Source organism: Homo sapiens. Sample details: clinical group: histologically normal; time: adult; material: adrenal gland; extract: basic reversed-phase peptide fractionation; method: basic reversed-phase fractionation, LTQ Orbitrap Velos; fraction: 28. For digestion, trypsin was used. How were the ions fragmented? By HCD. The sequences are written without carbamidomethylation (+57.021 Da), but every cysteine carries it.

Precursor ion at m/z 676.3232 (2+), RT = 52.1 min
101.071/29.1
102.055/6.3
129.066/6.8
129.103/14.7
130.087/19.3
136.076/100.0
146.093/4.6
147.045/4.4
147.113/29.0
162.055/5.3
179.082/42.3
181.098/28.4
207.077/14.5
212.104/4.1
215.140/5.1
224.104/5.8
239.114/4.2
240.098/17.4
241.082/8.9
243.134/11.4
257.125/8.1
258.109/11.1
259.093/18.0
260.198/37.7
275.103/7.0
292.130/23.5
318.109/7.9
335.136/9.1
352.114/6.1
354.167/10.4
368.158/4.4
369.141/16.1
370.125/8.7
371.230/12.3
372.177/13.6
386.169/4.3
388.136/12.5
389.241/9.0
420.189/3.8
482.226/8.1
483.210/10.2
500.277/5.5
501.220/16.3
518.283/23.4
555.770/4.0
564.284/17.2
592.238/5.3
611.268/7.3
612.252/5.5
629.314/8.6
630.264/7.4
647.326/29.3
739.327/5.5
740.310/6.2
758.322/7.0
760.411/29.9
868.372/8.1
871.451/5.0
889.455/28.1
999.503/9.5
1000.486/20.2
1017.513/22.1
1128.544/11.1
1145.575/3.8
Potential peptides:
- (carb)-YQQELEEEIK	99%
Chemical formula: C58H90N14O23
Cleavages seen: 9 of 9
Protein match: Atlastin-3 (ATL3, Q6DD88)
Peak labels: {"imm. Y": 136.076, "a1": 179.082, "y2": 260.198, "y6": 760.411, "y5": 647.326, "imm. Q": 101.071, "y1": 147.113, "y7": 889.455, "y4": 518.283, "y8": 1017.513, "y8-NH3": 1000.486, "y1-NH3": 130.087, "internal EE": 259.093, "internal QE-H2O": 240.098, "y9-H2O²⁺": 564.284, "internal ELEE": 501.220, "y1-H2O": 129.103, "b1": 207.077, "internal ELE": 372.177, "internal EEE": 388.136, "y3-H2O": 371.230, "internal EL": 243.134, "internal QE": 258.109, "y9-NH3": 1128.544, "internal ELE-H2O": 354.167, "y8-H2O": 999.503, "b2": 335.136, "y3": 389.241, "internal EE-H2O": 241.082, "internal EEE-H2O": 370.125, "y5-H2O": 629.314, "internal QQ": 257.125, "b2-NH3": 318.109, "imm. E": 102.055, "y4-H2O": 500.277, "b4": 592.238, "internal EL-CO": 215.140, "y7-H2O": 871.451, "internal QQE-H2O": 368.158, "internal QQE": 386.169, "y9": 1145.575}